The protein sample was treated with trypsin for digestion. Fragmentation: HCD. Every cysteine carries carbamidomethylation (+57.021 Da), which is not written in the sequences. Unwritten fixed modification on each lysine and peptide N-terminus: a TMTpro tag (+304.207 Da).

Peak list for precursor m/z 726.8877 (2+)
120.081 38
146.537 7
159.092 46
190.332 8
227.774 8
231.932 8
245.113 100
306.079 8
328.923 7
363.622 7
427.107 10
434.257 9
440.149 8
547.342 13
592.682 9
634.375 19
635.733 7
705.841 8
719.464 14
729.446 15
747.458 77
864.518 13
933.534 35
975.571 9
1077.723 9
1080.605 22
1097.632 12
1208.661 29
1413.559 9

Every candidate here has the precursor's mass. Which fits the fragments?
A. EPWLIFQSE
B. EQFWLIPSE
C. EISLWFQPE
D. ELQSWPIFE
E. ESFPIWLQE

Answer: C

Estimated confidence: 0.99
Peak labels: y2 at 245.113, b4 at 747.458, imm W at 159.092, imm F at 120.081, b5 at 933.534, b7 at 1208.661, b6 at 1080.605, b3 at 634.375, b4-H2O at 729.446, a4 at 719.464, b2 at 547.342, b1 at 434.257